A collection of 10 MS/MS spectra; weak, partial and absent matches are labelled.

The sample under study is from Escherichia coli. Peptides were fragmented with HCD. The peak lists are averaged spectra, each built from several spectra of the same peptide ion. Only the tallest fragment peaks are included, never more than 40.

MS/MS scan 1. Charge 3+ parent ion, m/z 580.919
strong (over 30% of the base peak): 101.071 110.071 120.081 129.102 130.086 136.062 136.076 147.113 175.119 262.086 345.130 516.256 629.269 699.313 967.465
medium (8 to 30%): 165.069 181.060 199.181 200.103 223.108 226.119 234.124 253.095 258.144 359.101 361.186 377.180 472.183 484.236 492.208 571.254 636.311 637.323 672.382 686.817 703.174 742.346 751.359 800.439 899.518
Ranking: {"M[Oxidation]C[Carbamidomethyl]DTIHPQIHDSDR": "90%"}
Chemical formula: C69H109N23O26S2 | Calculated monoisotopic mass: 1739.7356 Da | Bond coverage: 6 of 13
Identified fragments:
175.119 y1+
377.180 y3+
492.208 y4+
629.269 y5+
742.346 y6+
967.465 y8+
484.236 y8++
359.101 b3-CH4SO+
101.071 Imm-Q
110.071 Imm-H

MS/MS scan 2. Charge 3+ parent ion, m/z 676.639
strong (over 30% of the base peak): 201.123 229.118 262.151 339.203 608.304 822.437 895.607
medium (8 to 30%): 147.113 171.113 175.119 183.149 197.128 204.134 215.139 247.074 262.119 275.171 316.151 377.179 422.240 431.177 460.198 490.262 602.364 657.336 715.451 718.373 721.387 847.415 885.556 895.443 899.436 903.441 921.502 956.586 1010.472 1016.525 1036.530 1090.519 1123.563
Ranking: {"MDC[Carbamidomethyl]SSEC[Carbamidomethyl]AMAGLLALRDK": "90%"}
Chemical formula: C80H138N24O29S4 | Calculated monoisotopic mass: 2026.8944 Da | Bond coverage: 6 of 17
Identified fragments:
147.113 y1+
602.364 y5+
715.451 y6+
885.556 y8+
956.586 y9+
247.074 b2+

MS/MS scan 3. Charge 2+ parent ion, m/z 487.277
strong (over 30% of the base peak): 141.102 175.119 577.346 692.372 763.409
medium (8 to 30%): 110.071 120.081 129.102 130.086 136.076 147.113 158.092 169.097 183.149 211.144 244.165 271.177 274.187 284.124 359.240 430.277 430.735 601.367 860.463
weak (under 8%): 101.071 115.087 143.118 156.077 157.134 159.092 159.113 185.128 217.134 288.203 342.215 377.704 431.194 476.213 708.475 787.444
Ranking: {"LPADFAALR": "99%"}
Chemical formula: C45H72N12O12 | Calculated monoisotopic mass: 972.5393 Da | Bond coverage: 8 of 8
Identified fragments:
175.119 y1+
288.203 y2+
359.240 y3+
430.277 y4+
577.346 y5+
692.372 y6+
763.409 y7+
860.463 y8+
430.735 y8++
211.144 b2+
158.092 y1-NH3+
271.177 y2-NH3+
342.215 y3-NH3+
183.149 a2+
141.102 PA-CO internal
157.134 AL-CO internal
169.097 PA internal
185.128 AL internal
284.124 PAD internal
431.194 PADF internal
120.081 Imm-F

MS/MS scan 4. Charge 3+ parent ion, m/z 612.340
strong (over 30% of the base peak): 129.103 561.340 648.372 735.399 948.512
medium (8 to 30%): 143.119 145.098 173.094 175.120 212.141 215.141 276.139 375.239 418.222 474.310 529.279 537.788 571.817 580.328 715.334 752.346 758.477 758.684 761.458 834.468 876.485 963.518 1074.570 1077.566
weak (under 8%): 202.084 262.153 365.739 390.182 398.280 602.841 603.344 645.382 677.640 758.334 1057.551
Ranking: {"MKKGTVLNSDISSVISR": "98%"}
Chemical formula: C77H139N23O26S | Calculated monoisotopic mass: 1833.9982 Da | Bond coverage: 11 of 16
Identified fragments:
175.120 y1+
262.153 y2+
375.239 y3+
474.310 y4+
561.340 y5+
648.372 y6+
761.458 y7+
876.485 y8+
963.518 y9+
1077.566 y10+
645.382 b6+
1074.570 b10+
537.788 b10++
1057.551 b10-NH3+
202.084 NS internal

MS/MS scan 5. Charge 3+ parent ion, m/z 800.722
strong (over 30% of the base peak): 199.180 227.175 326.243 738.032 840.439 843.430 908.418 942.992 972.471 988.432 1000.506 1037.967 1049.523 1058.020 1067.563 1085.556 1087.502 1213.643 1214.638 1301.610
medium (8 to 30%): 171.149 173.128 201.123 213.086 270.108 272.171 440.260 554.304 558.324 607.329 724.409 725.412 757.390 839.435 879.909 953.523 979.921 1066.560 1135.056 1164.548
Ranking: {"MGPDN[Deamidated]GSEVWLKLEGNNPAGSVK": "90%"}
Chemical formula: C103H162N28O36S | Calculated monoisotopic mass: 2399.1427 Da | Bond coverage: 10 of 22
Identified fragments:
558.324 y6+
843.430 y9+
972.471 y10+
1085.556 y11+
1213.643 y12+
607.329 y12++
942.992 y18++
1000.506 y19++
1058.020 y20++
738.032 y21+++
1135.056 y22++
270.108 GPD internal

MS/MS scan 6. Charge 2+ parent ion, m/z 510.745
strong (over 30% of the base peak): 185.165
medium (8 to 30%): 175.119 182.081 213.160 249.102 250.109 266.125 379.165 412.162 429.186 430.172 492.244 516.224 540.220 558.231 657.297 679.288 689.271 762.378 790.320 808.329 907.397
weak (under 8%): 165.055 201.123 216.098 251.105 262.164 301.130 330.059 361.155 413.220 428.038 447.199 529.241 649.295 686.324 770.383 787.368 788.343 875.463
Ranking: {"LVEYHQMT": "99%"}
Chemical formula: C45H69N11O14S | Calculated monoisotopic mass: 1019.4746 Da | Bond coverage: 6 of 7
Identified fragments:
251.105 y2+
379.165 y3+
516.224 y4+
679.288 y5+
808.329 y6+
907.397 y7+
213.160 b2+
770.383 b6+
361.155 y3-H2O+
790.320 y6-H2O+
185.165 a2+
266.125 HQ internal
301.130 YH internal
412.162 EYH-H2O internal
429.186 YHQ internal
430.172 EYH internal
529.241 VEYH internal
558.231 EYHQ internal

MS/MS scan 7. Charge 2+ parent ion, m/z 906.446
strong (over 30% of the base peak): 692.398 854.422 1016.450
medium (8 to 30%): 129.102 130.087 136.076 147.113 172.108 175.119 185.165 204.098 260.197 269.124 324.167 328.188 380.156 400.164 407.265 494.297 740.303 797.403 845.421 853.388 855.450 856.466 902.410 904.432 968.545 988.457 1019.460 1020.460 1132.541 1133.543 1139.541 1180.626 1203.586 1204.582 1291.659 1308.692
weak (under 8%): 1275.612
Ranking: {"LVDITMTQN[Deamidated]QITYDR": "60%"}
Identified fragments:
175.119 y1+
1139.541 y9+
328.188 b3+
1020.460 y8-H2O+
185.165 a2+
136.076 Imm-Y

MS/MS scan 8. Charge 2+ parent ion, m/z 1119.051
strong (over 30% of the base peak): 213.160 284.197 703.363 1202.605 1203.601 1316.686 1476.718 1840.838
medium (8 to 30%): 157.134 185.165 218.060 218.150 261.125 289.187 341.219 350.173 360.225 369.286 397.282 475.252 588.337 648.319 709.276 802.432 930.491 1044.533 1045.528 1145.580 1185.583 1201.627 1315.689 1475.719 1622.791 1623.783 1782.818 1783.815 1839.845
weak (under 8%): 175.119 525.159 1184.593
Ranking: {"LVAIGC[Carbamidomethyl]FC[Carbamidomethyl]IGTN[Deamidated]QVDLDAAAK": "99%"}
Chemical formula: C96H157N25O32S2 | Calculated monoisotopic mass: 2236.0868 Da | Bond coverage: 14 of 20
Identified fragments:
218.150 y2+
289.187 y3+
360.225 y4+
475.252 y5+
588.337 y6+
703.363 y7+
802.432 y8+
930.491 y9+
1045.528 y10+
1623.783 y15+
1783.815 y16+
1840.838 y17+
213.160 b2+
284.197 b3+
397.282 b4+
1185.583 y12-H2O+
185.165 a2+
369.286 a4+
218.060 GC[Carbamidomethyl] internal
341.219 VAIG internal
525.159 GC[Carbamidomethyl]FC[Carbamidomethyl] internal

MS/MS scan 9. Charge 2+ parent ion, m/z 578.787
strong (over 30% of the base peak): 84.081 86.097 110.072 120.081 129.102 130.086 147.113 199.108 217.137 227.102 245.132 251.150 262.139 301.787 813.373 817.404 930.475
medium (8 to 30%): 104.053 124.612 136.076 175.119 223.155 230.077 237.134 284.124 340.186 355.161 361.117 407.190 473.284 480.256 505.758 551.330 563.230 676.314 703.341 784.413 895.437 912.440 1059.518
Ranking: {"MLVHLGEDDK": "99%"}
Chemical formula: C49H81N13O17S | Calculated monoisotopic mass: 1155.5594 Da | Bond coverage: 6 of 9
Identified fragments:
147.113 y1+
262.139 y2+
563.230 y5+
676.314 y6+
813.373 y7+
407.190 y7++
912.440 y8+
245.132 b2+
895.437 b8+
129.102 y1-H2O+
130.086 y1-NH3+
217.137 a2+
223.155 HL-CO internal
237.134 VH internal
251.150 HL internal
84.081 Imm-K-NH3
86.097 Imm-L/I
104.053 Imm-M
110.072 Imm-H

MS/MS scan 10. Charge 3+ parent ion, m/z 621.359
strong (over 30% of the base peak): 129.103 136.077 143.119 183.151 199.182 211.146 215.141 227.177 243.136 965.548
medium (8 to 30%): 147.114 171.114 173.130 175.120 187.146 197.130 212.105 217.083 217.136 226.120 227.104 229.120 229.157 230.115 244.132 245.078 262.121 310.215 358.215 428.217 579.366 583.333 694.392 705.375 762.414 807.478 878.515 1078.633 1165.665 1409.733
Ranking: {"LLLLDESLSALDYKLR": "99%"}
Chemical formula: C85H144N20O26 | Calculated monoisotopic mass: 1861.0561 Da | Bond coverage: 10 of 15
Identified fragments:
175.120 y1+
579.366 y4+
694.392 y5+
807.478 y6+
878.515 y7+
965.548 y8+
1078.633 y9+
1165.665 y10+
583.333 y10++
1409.733 y12+
705.375 y12++
227.177 b2+
199.182 a2+
217.083 ES internal
229.120 LD internal
245.078 DE internal
136.077 Imm-Y